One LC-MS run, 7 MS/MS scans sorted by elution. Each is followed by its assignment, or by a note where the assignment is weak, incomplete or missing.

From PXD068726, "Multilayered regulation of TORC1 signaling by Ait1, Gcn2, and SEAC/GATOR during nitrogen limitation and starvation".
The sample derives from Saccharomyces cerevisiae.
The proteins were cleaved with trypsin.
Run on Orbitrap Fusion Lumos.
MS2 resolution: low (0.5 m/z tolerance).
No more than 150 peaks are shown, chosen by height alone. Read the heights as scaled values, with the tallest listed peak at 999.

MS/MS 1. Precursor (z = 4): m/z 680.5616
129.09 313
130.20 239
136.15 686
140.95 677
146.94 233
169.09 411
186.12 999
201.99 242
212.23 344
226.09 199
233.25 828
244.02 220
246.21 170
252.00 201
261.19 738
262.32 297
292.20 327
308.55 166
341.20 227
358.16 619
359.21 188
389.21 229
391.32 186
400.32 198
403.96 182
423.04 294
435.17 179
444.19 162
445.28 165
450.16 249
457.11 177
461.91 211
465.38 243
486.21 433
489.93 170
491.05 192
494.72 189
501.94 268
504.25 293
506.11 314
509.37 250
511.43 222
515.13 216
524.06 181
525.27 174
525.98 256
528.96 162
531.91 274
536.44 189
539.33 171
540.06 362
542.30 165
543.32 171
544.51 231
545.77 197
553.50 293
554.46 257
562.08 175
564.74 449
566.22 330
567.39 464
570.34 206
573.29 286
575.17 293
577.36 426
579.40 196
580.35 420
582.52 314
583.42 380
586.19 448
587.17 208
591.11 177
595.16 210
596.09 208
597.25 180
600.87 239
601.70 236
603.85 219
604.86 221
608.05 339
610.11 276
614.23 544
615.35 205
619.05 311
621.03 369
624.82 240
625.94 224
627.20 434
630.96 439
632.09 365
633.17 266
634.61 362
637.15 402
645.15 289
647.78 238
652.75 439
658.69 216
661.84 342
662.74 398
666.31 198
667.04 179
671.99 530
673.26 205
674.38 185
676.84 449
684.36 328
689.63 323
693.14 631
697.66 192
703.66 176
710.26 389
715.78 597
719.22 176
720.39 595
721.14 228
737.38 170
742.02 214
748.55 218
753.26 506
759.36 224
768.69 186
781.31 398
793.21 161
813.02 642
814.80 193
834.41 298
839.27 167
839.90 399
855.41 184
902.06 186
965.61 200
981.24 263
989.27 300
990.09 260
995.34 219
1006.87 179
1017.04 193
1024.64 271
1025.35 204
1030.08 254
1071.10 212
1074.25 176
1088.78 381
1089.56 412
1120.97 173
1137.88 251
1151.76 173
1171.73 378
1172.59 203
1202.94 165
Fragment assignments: 146.94 y1, 261.19 y2, 358.16 y3, 486.21 y4, 1171.73 y10, 634.61 y15 3+, 186.12 b2, 645.15 b6, 129.09 y1-H2O, 136.15 imm Y, 359.21 y3 isotope, 1172.59 y10 isotope
Peptide matches: {"ANPYQASSYKRDS[+79.9663]PSENEEKPNK": "likely", "ANPYQASS[+79.9663]YKRDSPSENEEKPNK": "unlikely", "ANPYQAS[+79.9663]SYKRDSPSENEEKPNK": "unlikely"}
Source protein: THO complex subunit 2 (THO2, P53552)
Precursor neutral mass: 2718.217 Da

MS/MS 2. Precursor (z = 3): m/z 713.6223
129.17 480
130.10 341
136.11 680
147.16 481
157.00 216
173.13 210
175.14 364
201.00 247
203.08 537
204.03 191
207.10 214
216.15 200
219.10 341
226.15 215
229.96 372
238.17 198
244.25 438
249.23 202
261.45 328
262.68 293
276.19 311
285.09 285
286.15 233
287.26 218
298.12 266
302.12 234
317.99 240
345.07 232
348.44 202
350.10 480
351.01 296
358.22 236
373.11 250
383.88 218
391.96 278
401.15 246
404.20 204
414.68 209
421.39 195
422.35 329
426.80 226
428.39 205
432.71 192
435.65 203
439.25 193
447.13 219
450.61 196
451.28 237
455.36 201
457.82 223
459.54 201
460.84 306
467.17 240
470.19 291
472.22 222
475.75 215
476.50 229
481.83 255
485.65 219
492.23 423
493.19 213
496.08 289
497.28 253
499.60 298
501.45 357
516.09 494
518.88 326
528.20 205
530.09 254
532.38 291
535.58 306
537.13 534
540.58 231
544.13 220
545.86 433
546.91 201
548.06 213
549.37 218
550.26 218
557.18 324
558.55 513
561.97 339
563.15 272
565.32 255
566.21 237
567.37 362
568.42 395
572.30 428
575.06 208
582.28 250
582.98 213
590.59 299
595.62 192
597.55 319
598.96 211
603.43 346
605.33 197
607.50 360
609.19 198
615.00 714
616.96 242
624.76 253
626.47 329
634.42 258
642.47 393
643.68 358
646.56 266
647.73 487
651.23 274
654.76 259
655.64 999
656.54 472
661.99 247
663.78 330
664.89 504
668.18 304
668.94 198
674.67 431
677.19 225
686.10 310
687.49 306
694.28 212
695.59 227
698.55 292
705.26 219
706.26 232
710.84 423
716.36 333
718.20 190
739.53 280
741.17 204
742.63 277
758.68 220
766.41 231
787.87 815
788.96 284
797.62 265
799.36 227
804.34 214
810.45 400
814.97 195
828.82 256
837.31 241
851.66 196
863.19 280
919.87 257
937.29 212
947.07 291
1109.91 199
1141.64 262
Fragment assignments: 175.14 y1, 276.19 y2, 492.23 y4, 716.36 y6, 863.19 y7, 810.45 y14 2+, 597.55 y16 3+, 203.08 b2, 350.10 b3, 481.83 b10-H3PO4 2+
Peptide matches: {"SDFVATSQS[+79.9663]GSEM[+15.9949]SHSETR": "possible", "SDFVATS[+79.9663]QSGSEM[+15.9949]SHSETR": "unlikely", "SDFVATSQSGS[+79.9663]EM[+15.9949]SHSETR": "unlikely"}
Source protein: Regulatory protein LEU3 (LEU3, P08638)
Precursor neutral mass: 2137.845 Da

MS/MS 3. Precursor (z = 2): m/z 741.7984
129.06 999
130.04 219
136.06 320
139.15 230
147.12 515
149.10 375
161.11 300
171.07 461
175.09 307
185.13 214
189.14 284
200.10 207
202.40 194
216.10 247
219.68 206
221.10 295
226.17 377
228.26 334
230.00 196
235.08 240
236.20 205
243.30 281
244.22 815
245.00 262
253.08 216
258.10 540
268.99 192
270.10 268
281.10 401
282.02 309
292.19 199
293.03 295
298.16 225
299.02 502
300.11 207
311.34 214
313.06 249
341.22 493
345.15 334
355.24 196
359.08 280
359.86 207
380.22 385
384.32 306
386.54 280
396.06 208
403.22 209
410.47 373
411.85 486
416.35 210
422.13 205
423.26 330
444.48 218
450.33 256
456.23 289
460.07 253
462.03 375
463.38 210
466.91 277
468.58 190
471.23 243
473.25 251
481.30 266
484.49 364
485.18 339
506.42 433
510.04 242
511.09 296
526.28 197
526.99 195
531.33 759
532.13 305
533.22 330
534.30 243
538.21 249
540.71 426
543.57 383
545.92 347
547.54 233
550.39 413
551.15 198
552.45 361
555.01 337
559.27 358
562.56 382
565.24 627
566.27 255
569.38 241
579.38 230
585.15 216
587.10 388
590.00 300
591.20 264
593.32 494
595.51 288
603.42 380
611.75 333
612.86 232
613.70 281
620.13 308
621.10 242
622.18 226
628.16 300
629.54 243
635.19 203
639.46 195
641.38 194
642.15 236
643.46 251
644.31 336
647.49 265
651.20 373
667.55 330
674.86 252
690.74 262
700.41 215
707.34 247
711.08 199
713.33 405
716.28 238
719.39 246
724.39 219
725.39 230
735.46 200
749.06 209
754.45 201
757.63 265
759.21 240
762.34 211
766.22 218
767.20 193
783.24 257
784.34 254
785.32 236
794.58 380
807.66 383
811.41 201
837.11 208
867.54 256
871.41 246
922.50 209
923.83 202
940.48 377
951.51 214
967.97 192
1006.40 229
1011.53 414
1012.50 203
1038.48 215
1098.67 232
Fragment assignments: 147.12 y1, 244.22 y2, 345.15 y3, 531.33 y5, 644.31 y6, 811.41 y7, 189.14 b2, 226.17 y2-H2O, 713.33 y7-H3PO4, 871.41 y9-H3PO4, 1038.48 y10-H3PO4, 171.07 b2-H2O, 258.10 b3-H2O, 416.35 b5-H3PO4, 161.11 a2
Peptide matches: {"TSSAS[+79.9663]SAS[+79.9663]LEGTPK": "possible", "TSSAS[+79.9663]S[+79.9663]ASLEGTPK": "unlikely", "TSSAS[+79.9663]SASLEGT[+79.9663]PK": "unlikely", "TSS[+79.9663]ASSAS[+79.9663]LEGTPK": "unlikely"}
Source protein: Phosphatidylinositol 4-kinase PIK1 (PIK1, P39104)
Precursor neutral mass: 1481.582 Da

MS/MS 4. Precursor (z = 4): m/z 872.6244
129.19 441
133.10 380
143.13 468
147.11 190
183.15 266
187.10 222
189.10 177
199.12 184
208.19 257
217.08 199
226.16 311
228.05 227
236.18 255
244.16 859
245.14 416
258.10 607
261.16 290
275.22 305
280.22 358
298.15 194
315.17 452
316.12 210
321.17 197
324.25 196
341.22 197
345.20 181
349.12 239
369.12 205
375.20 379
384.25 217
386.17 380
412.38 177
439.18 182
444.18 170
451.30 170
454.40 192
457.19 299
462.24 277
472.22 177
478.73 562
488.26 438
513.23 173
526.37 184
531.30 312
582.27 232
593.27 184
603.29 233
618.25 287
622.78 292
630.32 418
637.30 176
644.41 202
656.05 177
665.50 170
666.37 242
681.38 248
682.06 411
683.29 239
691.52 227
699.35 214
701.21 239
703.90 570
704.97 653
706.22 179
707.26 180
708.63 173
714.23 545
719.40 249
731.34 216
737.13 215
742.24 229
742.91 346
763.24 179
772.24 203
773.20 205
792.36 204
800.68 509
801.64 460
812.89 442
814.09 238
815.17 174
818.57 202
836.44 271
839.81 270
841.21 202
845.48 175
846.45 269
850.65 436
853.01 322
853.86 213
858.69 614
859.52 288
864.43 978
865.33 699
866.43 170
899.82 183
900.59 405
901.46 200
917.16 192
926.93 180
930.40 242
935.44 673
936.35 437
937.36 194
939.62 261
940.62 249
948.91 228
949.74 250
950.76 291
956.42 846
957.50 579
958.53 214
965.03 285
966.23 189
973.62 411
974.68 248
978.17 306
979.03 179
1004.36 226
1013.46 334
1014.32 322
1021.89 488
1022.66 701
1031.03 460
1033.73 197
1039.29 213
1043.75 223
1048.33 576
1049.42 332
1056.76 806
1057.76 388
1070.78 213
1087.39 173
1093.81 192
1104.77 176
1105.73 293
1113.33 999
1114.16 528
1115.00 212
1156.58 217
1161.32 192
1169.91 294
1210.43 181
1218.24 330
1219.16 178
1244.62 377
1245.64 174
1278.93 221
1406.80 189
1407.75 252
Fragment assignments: 147.11 y1, 261.16 y2, 375.20 y3, 488.26 y4, 603.29 y5, 731.34 y6, 956.42 y8, 1406.80 y12, 973.62 y17 2+, 1021.89 y18 2+, 1105.73 y19 2+, 812.89 y21 3+, 143.13 b2, 258.10 b3, 386.17 b4, 457.19 b5, 701.21 b7, 129.19 y1-H2O, 369.12 b4-NH3, 439.18 b5-H2O, 957.50 y8 isotope
Peptide matches: {"AADQADESS[+79.9663]PLLS[+79.9663]PSNSNHPSEHPQQDLNNK": "likely", "AADQADES[+79.9663]SPLLS[+79.9663]PSNSNHPSEHPQQDLNNK": "unlikely"}
Source protein: Protein MAM3 (MAM3, Q12296)
Precursor neutral mass: 3486.468 Da

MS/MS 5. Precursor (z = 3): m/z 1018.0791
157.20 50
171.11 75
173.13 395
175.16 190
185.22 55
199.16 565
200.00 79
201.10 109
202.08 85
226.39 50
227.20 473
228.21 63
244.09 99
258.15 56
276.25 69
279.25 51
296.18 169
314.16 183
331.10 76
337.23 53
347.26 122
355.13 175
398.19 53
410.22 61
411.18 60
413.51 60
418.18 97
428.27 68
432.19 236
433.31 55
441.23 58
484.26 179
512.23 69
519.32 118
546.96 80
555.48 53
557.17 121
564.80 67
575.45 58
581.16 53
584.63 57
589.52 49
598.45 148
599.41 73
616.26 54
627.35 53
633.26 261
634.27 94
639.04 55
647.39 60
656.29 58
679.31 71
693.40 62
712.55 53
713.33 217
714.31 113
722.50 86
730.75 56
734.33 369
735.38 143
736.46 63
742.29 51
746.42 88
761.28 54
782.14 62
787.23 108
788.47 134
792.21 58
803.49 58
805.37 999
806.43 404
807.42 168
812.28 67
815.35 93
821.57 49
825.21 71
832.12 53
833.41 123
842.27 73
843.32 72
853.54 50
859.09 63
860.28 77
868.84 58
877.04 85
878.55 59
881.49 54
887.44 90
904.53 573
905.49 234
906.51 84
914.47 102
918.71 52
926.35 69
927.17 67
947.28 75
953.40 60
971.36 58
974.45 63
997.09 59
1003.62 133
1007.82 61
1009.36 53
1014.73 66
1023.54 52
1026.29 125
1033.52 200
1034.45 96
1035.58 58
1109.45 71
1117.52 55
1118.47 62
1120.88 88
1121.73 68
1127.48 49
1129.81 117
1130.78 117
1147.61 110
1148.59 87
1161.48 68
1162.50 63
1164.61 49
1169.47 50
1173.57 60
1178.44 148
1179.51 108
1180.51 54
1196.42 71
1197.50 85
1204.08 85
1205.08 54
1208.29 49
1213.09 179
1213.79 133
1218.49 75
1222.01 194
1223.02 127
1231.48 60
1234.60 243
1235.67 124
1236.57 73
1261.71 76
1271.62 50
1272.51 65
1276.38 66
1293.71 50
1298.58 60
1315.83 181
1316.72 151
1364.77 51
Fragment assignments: 175.16 y1, 276.25 y2, 347.26 y3, 418.18 y4, 519.32 y5, 633.26 y6, 734.33 y7, 805.37 y8, 904.53 y9, 1033.52 y10, 1147.61 y11, 1234.60 y12, 201.10 b2, 258.15 y2-H2O, 616.26 y6-NH3, 887.44 y9-NH3, 1161.48 b21-H3PO4 2+, 1218.49 b22-H3PO4 2+, 173.13 a2, 634.27 y6 isotope, 735.38 y7 isotope, 806.43 y8 isotope, 905.49 y9 isotope, 1034.45 y10 isotope, 1148.59 y11 isotope, 1235.67 y12 isotope
Peptide matches: {"TVPEQENDES[+79.9663]DTS[+79.9663]PESNEVATNTAATR": "unlikely", "TVPEQENDESDT[+79.9663]S[+79.9663]PESNEVATNTAATR": "unlikely", "T[+79.9663]VPEQENDESDTS[+79.9663]PESNEVATNTAATR": "unlikely", "T[+79.9663]VPEQENDES[+79.9663]DTSPESNEVATNTAATR": "unlikely"}
Source protein: U3 small nucleolar RNA-associated protein 22 (UTP22, P53254)
Precursor neutral mass: 3051.215 Da

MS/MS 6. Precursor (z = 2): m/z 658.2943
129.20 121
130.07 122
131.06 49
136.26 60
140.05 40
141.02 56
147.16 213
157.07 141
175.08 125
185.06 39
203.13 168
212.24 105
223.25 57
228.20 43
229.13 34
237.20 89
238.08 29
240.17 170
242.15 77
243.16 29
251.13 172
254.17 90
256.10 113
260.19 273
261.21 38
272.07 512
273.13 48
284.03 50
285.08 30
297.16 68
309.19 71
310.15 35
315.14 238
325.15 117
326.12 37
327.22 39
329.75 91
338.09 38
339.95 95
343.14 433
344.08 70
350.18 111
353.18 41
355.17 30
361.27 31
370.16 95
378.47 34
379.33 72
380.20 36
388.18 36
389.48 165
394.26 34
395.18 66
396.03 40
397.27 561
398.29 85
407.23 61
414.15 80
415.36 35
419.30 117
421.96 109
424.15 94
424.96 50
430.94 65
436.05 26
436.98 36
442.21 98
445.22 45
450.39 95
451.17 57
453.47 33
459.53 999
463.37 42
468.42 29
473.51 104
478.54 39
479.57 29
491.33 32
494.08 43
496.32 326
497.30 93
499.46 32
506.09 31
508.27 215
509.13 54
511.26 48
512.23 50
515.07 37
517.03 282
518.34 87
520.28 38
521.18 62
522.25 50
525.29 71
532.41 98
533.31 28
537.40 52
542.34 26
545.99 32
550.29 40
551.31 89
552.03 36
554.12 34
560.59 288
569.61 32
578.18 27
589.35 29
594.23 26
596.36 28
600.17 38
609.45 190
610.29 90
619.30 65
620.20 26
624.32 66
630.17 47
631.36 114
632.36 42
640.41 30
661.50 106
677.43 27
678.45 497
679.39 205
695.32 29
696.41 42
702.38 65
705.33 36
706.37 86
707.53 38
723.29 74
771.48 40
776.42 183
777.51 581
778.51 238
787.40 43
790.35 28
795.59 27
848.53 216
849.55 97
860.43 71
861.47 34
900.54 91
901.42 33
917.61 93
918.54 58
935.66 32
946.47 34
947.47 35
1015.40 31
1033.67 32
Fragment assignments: 147.16 y1, 260.19 y2, 397.27 y3, 496.32 y4, 609.45 y5, 776.42 y6, 203.13 b2, 370.16 b3, 129.20 y1-H2O, 130.07 y1-NH3, 242.15 y2-H2O, 678.45 y6-H3PO4, 777.51 y7-H3PO4, 848.53 y8-H3PO4, 185.06 b2-H2O, 272.07 b3-H3PO4, 343.14 b4-H3PO4, 442.21 b5-H3PO4, 175.08 a2, 398.29 y3 isotope, 497.30 y4 isotope, 610.29 y5 isotope, 679.39 y6-H3PO4 isotope, 778.51 y7-H3PO4 isotope, 849.55 y8-H3PO4 isotope
Peptide matches: {"SDS[+79.9663]AVS[+79.9663]IVHLK": "confident"}
Matched intensity: 39%
Source protein: Glycerol-3-phosphate dehydrogenase [NAD(+)] 2, mitochondrial (GPD2, P41911)
Precursor neutral mass: 1314.574 Da

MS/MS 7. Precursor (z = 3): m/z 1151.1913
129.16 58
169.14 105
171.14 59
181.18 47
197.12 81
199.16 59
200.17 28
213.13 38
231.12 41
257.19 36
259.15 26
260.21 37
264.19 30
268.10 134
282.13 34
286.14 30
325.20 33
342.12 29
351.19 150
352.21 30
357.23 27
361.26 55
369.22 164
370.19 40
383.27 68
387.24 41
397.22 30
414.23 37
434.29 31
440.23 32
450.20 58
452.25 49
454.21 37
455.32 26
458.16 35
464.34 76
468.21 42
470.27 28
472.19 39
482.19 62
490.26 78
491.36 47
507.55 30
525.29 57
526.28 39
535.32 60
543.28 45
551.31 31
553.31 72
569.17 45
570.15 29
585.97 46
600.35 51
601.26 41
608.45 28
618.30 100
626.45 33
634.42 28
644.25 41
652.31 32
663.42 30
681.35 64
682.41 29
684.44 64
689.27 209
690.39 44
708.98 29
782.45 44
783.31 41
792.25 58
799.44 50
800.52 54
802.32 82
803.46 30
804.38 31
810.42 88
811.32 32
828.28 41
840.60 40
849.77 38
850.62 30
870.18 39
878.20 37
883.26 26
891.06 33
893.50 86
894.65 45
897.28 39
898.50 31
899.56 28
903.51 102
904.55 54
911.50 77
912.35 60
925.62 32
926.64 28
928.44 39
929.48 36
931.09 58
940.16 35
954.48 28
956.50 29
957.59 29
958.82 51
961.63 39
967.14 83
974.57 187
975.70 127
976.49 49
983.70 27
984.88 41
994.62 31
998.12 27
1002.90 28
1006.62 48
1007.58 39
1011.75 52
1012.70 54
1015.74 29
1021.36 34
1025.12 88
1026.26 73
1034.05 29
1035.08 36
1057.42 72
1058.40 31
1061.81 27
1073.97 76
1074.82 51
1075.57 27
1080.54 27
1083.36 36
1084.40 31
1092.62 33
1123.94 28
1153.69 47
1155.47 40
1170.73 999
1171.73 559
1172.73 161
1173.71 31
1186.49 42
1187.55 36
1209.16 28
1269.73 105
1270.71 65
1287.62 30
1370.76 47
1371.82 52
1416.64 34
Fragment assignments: 260.21 y2, 361.26 y3, 490.26 y4, 618.30 y5, 689.27 y6, 802.32 y7, 903.51 y8, 974.57 y9, 1170.73 y11, 1269.73 y12, 1370.76 y13, 257.19 b2, 897.28 b8, 1155.47 b10, 383.27 b4-H3PO4, 928.44 b9-H3PO4, 1057.42 b10-H3PO4, 1186.49 b11-H3PO4, 1287.62 b12-H3PO4, 1416.64 b13-H3PO4, 1025.12 y19-H2O 2+ or b28-H2O 3+, 690.39 y6 isotope, 803.46 y7 isotope, 904.55 y8 isotope, 975.70 y9 isotope, 1058.40 b10-H3PO4 isotope, 1171.73 y11 isotope, 1187.55 b11-H3PO4 isotope, 1270.71 y12 isotope
Peptide matches: {"KKGS[+79.9663]GEDDEEETETT[+79.9663]PTSTVPVATIAQETLK": "likely", "KKGS[+79.9663]GEDDEEETET[+79.9663]TPTSTVPVATIAQETLK": "unlikely"}
Source protein: Cap-associated protein CAF20 (CAF20, P12962)
Precursor neutral mass: 3450.552 Da